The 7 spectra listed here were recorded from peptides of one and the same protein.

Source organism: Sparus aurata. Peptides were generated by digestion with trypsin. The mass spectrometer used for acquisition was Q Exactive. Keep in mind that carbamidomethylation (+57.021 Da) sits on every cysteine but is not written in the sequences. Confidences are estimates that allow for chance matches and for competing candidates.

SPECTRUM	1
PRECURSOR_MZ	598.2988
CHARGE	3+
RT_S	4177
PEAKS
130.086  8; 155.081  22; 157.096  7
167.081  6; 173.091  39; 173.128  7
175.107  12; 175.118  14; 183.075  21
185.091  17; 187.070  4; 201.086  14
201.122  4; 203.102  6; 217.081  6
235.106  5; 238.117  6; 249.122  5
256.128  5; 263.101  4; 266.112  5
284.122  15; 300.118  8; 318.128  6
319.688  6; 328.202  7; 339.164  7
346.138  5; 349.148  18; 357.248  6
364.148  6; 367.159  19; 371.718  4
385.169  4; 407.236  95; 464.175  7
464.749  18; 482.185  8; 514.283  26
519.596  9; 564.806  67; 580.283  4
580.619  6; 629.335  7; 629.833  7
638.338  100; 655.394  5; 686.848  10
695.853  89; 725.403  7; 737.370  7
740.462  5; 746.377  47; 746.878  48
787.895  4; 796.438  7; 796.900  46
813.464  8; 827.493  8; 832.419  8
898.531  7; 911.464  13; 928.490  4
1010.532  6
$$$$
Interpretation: EATTDFTVDASPLNRR (prob. 0.99)
Assigned peaks: 157.096 internal-SP-CO, 167.081 internal-SP-H2O, 173.091 a2+, 173.128 internal-TV-CO, 175.107 internal-TT-CO, 175.118 y1+, 183.075 b2-H2O+, 185.091 internal-SP, 187.070 internal-DA, 201.086 b2+, 201.122 internal-TV, 203.102 internal-TT, 217.081 internal-TD, 235.106 internal-DF-CO, 238.117 internal-ASP-H2O, 249.122 internal-FT, 256.128 internal-ASP, 263.101 internal-DF, 284.122 b3-H2O+, 300.118 internal-TTD-H2O, 318.128 internal-TTD, 319.688 y5-NH3++, 328.202 y5++, 346.138 internal-TDF-H2O, 364.148 internal-TDF, 371.718 y6++, 385.169 b4-H2O+, 407.236 y7++, 464.749 y8++, 514.283 y9++, 564.806 y10++, 629.335 y11-H2O++, 629.833 y11-NH3++, 638.338 y11++, 655.394 y5+, 686.848 y12-H2O++, 695.853 y12++, 725.403 y6-NH3+, 737.370 y13-H2O++, 746.377 y13++, 746.878 y13++ isotope, 787.895 y14-H2O++, 796.438 y7-NH3+, 796.900 y14++, 813.464 y7+, 832.419 y15++, 911.464 y8-NH3+, 928.490 y8+, 1010.532 y9-NH3+

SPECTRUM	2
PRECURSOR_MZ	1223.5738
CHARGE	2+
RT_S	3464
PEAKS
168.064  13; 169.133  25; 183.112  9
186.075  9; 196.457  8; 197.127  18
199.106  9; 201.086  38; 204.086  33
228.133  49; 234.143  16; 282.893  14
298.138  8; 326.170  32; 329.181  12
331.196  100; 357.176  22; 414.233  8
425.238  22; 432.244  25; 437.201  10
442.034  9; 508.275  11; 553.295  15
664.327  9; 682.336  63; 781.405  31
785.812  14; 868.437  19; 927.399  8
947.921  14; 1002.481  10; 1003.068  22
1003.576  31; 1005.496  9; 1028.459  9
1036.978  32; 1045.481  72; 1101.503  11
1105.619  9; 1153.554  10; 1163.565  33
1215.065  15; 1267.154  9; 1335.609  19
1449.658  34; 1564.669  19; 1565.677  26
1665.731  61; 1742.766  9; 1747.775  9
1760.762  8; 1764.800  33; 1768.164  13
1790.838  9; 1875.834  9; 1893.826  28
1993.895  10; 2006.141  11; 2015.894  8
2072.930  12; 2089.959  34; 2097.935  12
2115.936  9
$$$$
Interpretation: GVAEPVEVTDNGDGTHSVSYTPSK (prob. 0.99)
Assigned peaks: 169.133 internal-PV-CO, 197.127 internal-PV, 199.106 internal-TP, 201.086 internal-AE, 228.133 b3+, 234.143 y2+, 298.138 internal-AEP, 326.170 internal-EPV, 329.181 a4+, 331.196 y3+, 357.176 b4+, 414.233 y4-H2O+, 425.238 internal-PVEV, 432.244 y4+, 437.201 internal-SVSY, 553.295 b6+, 664.327 b7-H2O+, 682.336 b7+, 781.405 b8+, 868.437 y8+, 1005.496 y9+, 1036.978 y20-NH3++, 1045.481 y20++, 1163.565 y11+, 1335.609 y13+, 1449.658 y14+, 1564.669 y15+, 1565.677 y15+ isotope, 1665.731 b17+, 1747.775 b18-NH3+, 1764.800 b18+, 1875.834 y18-H2O+, 1893.826 y18+, 2072.930 y20-NH3+, 2089.959 y20+, 2097.935 b21-H2O+, 2115.936 b21+

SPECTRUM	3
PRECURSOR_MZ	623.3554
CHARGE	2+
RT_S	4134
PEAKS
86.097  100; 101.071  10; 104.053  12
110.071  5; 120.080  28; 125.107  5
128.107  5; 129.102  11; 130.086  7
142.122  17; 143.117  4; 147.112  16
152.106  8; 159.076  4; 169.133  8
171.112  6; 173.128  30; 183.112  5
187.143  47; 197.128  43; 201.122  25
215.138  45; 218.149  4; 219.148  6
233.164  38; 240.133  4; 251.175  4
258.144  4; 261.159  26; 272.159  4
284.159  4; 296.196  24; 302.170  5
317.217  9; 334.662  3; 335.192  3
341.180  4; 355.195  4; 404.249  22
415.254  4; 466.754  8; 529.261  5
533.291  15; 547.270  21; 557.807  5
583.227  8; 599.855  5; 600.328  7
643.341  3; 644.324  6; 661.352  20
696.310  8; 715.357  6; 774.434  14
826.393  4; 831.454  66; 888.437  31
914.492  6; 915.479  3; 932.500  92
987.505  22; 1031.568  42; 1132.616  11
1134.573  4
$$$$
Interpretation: LTVTGLQESGLK (prob. 0.99)
Assigned peaks: 86.097 L/I immonium, 101.071 Q immonium, 129.102 y1-H2O+, 130.086 y1-NH3+, 143.117 internal-GL-CO, 147.112 y1+, 159.076 internal-TG, 171.112 internal-GL, 173.128 internal-TV-CO, 183.112 internal-TV-H2O, 187.143 a2+, 197.128 b2-H2O+, 201.122 internal-TV, 215.138 b2+, 240.133 internal-VTG-H2O, 258.144 internal-VTG, 272.159 internal-TGL, 284.159 internal-TVT-H2O, 296.196 b3-H2O+, 302.170 internal-TVT, 317.217 y3+, 404.249 y4+, 415.254 b4+, 466.754 y9++, 533.291 y5+, 557.807 y11-H2O++, 643.341 y6-H2O+, 644.324 y6-NH3+, 661.352 y6+, 774.434 y7+, 831.454 y8+, 914.492 y9-H2O+, 915.479 y9-NH3+, 932.500 y9+, 1031.568 y10+, 1132.616 y11+
Probable co-eluting peptide: IFVGGLNPDTSK (2+), giving 261.159 b2+, 335.192 y3+, 547.270 y5+, 888.437 y9+, 987.505 y10+, 1134.573 y11+

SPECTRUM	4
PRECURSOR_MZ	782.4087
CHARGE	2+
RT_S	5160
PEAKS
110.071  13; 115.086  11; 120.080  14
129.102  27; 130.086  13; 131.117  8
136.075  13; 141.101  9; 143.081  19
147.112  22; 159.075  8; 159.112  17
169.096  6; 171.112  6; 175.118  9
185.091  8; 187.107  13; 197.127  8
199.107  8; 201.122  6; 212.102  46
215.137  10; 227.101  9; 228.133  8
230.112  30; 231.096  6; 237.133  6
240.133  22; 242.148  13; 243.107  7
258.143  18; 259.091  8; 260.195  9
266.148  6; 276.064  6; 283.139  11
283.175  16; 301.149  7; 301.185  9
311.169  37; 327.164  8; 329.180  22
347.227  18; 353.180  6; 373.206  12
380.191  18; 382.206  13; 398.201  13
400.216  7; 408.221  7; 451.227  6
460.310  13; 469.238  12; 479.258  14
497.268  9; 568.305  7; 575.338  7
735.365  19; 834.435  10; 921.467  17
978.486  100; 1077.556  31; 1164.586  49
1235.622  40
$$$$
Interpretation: AASVASVGSVCDLSLK (prob. 0.99)
Assigned peaks: 115.086 a2+, 129.102 y1-H2O+, 130.086 y1-NH3+, 143.081 b2+, 147.112 y1+, 159.075 internal-AS, 159.112 internal-SV-CO, 169.096 internal-SV-H2O, 171.112 internal-VA, 187.107 internal-SV, 201.122 internal-LS, 212.102 b3-H2O+, 230.112 b3+, 240.133 internal-ASV-H2O, 258.143 internal-ASV, 260.195 y2+, 276.064 internal-CD, 301.185 a4+, 311.169 b4-H2O+, 329.180 b4+, 347.227 y3+, 382.206 b5-H2O+, 400.216 b5+, 460.310 y4+, 469.238 b6-H2O+, 568.305 b7-H2O+, 575.338 y5+, 735.365 y6+, 834.435 y7+, 921.467 y8+, 978.486 y9+, 1077.556 y10+, 1164.586 y11+, 1235.622 y12+

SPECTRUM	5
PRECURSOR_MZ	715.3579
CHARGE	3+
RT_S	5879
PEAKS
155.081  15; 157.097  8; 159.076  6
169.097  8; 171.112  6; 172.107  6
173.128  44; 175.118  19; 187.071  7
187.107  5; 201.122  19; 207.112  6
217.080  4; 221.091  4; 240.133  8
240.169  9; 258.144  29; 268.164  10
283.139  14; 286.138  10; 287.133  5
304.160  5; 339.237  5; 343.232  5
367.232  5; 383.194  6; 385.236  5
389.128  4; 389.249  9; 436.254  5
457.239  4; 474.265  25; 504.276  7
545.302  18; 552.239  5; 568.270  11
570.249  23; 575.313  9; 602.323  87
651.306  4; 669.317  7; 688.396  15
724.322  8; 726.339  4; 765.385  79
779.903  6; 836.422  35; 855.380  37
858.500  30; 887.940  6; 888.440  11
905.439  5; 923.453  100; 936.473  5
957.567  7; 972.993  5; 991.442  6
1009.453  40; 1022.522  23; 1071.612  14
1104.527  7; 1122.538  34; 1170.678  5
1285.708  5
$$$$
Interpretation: VGEPGQTGEPGLVSAYGAGLER (prob. 0.99)
Assigned peaks: 155.081 internal-PG, 157.097 b2+, 159.076 internal-TG, 169.097 internal-VS-H2O, 171.112 internal-GL, 175.118 y1+, 187.071 internal-GE, 187.107 internal-VS, 221.091 internal-YG, 258.144 a3+, 268.164 internal-PGL, 283.139 internal-PGQ, 286.138 b3+, 287.133 y2-NH3+, 304.160 y2+, 367.232 internal-PGLV, 383.194 b4+, 457.239 y4-NH3+, 474.265 y4+, 545.302 y5+, 568.270 b6+, 570.249 internal-PGQTGE, 602.323 y6+, 651.306 b7-H2O+, 669.317 b7+, 726.339 b8+, 765.385 y7+, 836.422 y8+, 855.380 b9+, 905.439 y9-H2O+, 923.453 y9+, 991.442 b11-H2O+, 1009.453 b11+, 1022.522 y10+, 1104.527 b12-H2O+, 1122.538 b12+
Probable co-eluting peptide: SLGLSESGEDVNVGILADGGKK (3+), giving 201.122 b2+, 389.249 y4+, 504.276 y5+, 575.313 y6+, 688.396 y7+, 858.500 y9+, 957.567 y10+, 1071.612 y11+, 1170.678 y12+, 1285.708 y13+

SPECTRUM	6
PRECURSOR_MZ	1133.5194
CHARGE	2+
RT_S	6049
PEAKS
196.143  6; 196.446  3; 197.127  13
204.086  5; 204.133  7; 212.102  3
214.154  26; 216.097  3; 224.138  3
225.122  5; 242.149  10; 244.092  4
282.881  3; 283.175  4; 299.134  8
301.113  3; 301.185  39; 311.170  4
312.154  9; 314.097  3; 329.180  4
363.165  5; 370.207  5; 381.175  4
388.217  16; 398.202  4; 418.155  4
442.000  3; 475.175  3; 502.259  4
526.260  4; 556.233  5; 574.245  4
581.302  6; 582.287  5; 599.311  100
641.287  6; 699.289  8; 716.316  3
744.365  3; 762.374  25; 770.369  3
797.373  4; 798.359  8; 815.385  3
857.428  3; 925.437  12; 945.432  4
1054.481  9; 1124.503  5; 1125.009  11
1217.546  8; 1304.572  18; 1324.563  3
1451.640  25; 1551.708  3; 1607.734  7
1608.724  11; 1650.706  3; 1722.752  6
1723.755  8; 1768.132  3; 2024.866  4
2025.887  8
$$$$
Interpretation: QISSQDGVFSYEYYPNSPGK (prob. 0.99)
Assigned peaks: 204.133 y2+, 212.102 internal-PN, 214.154 a2+, 216.097 internal-SQ, 224.138 b2-H2O+, 225.122 b2-NH3+, 242.149 b2+, 244.092 internal-QD, 283.175 y3-H2O+, 299.134 internal-PNS, 301.113 internal-QDG, 301.185 y3+, 311.170 b3-H2O+, 312.154 b3-NH3+, 329.180 b3+, 370.207 y4-H2O+, 388.217 y4+, 398.202 b4-H2O+, 418.155 internal-SSQD, 502.259 y5+, 526.260 b5-H2O+, 581.302 y6-H2O+, 582.287 y6-NH3+, 599.311 y6+, 641.287 b6-H2O+, 699.289 b7-NH3+, 716.316 b7+, 744.365 y7-H2O+, 762.374 y7+, 797.373 b8-H2O+, 798.359 b8-NH3+, 815.385 b8+, 925.437 y8+, 945.432 b9-NH3+, 1054.481 y9+, 1124.503 precursor-H2O++, 1125.009 precursor-NH3++, 1217.546 y10+, 1304.572 y11+, 1324.563 b12-NH3+, 1451.640 y12+, 1607.734 y14+, 1722.752 y15+, 1723.755 y15+ isotope, 2024.866 y18+, 2025.887 y18+ isotope

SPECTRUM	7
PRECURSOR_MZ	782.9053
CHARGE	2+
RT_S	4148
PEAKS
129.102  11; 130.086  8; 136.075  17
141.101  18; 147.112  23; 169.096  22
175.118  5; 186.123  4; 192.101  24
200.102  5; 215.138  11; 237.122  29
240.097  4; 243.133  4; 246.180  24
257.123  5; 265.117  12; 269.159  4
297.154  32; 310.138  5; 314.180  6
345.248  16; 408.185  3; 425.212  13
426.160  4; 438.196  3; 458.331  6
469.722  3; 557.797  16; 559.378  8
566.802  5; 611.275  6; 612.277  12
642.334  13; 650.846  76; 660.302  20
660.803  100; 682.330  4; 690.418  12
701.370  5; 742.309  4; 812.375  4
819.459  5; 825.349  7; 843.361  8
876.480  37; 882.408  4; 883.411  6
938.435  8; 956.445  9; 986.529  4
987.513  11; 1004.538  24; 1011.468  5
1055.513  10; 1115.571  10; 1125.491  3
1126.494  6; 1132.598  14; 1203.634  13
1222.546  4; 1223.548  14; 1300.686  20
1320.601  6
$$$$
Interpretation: YTPAQQGEMTIVVK (prob. 0.99)
Assigned peaks: 129.102 y1-H2O+, 130.086 y1-NH3+, 136.075 Y immonium, 141.101 internal-PA-CO, 147.112 y1+, 169.096 internal-PA, 200.102 internal-AQ, 215.138 internal-TI, 237.122 a2+, 246.180 y2+, 257.123 internal-QQ, 265.117 b2+, 297.154 internal-PAQ, 345.248 y3+, 425.212 internal-PAQQ, 458.331 y4+, 557.797 y10-H2O++, 559.378 y5+, 566.802 y10++, 611.275 internal-PAQQGE, 642.334 y12-NH3++, 650.846 y12++, 690.418 y6+, 701.370 y13++, 819.459 y7+, 876.480 y8+, 986.529 y9-H2O+, 987.513 y9-NH3+, 1004.538 y9+, 1115.571 y10-NH3+, 1132.598 y10+, 1203.634 y11+, 1300.686 y12+

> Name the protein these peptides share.
Filamin B (FLNB, A0A671XTP3).